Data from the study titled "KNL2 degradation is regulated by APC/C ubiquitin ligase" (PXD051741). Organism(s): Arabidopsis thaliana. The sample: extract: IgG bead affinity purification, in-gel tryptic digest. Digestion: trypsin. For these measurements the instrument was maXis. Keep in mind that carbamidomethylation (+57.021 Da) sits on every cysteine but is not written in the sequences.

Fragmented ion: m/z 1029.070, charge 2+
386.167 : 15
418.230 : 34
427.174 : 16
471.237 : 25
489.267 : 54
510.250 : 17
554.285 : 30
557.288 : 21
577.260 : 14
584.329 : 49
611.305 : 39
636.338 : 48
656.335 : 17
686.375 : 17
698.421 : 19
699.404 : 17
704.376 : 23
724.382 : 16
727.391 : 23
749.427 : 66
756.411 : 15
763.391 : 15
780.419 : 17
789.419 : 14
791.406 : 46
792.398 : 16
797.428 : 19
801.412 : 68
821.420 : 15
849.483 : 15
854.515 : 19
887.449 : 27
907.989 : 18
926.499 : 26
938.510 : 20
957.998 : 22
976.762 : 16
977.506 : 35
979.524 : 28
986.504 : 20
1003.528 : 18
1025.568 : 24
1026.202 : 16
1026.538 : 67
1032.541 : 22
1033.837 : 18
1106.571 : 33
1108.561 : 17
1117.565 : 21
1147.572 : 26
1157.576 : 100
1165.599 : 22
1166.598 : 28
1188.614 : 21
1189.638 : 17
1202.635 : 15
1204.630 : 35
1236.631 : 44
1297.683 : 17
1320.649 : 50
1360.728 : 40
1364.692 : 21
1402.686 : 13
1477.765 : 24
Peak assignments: y6 704.38, y7 +S 791.41, y9 +SV 977.51, y11 +VQ 1204.63, y13 +GV 1360.73, b4 471.24, b5 +L 584.33
Peptide call: ELIDLIGVVQSVSPTMSIR
Assignment confidence: 0.90